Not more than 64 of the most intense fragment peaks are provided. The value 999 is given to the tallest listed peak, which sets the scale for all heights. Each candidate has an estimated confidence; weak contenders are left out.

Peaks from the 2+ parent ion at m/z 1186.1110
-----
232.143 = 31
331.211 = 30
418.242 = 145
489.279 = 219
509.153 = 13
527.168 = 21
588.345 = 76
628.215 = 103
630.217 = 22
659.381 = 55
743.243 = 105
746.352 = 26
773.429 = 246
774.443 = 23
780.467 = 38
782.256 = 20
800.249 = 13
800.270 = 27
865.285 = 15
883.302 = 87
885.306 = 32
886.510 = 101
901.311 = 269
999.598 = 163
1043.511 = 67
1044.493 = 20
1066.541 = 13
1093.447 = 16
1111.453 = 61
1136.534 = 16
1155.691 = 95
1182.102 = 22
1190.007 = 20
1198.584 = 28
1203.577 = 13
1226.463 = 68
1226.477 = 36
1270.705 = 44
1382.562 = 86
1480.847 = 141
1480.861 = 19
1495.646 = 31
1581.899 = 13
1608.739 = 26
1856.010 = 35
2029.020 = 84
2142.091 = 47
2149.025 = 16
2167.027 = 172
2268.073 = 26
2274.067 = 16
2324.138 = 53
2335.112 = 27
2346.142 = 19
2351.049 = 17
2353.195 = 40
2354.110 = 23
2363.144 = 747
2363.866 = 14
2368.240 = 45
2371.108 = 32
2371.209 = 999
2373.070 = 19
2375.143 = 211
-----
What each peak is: 746.352 = y(7); 1043.511 = y(10) +PSL; 2029.020 = y(19); 2142.091 = y(20) +L; 780.467 = b(7); 2371.209 = precursor
Peptide: TQLPNLIMGFNVPSLGSSENPR
Conf.: tentative, 60%
Neutral mass: 2370.207 Da

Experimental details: Cleaved with trypsin. MS instrument: timsTOF HT.